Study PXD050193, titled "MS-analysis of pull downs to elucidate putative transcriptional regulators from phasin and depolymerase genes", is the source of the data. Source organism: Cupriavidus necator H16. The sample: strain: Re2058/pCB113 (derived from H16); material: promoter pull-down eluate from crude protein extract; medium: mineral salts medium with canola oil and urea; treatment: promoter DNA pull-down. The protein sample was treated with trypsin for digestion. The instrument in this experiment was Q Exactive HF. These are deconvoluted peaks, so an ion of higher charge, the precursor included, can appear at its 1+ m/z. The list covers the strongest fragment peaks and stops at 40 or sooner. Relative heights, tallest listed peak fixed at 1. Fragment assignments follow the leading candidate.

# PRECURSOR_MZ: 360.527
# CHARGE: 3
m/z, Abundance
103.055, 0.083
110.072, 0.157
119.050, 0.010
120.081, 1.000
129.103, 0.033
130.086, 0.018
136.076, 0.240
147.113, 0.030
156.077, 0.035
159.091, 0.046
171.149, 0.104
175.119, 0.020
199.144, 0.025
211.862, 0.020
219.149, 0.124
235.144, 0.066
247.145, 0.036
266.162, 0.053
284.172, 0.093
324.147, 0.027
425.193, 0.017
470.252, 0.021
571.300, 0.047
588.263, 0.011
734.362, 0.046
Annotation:
m/z 147.113: y1
m/z 284.172: y2
m/z 470.252: y3
m/z 571.300: y4
m/z 734.362: y5
m/z 247.145: b2
m/z 129.103: y1-H2O
m/z 130.086: y1-NH3
m/z 266.162: y2-H2O
m/z 219.149: a2
m/z 171.149: int. VV-CO
m/z 199.144: int. VV
m/z 324.147: int. WH
m/z 425.193: int. TWH
m/z 110.072: Imm-H
m/z 120.081: Imm-F
m/z 136.076: Imm-Y
m/z 159.091: Imm-W
First choice: FVVYTWHK
How sure: confident, 99%
Also possible: -
Formula: C55H74N12O11; Cleavages seen: 6 of 7; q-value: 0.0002; Source protein: ABC-type transporter, periplasmic component: HAAT family (livK1, Q0K8G3); Position in protein: 356-363; Taxon: Cupriavidus necator; Measured neutral mass: 1078.559 Da; Order not fixed by the main ion series: F1-V2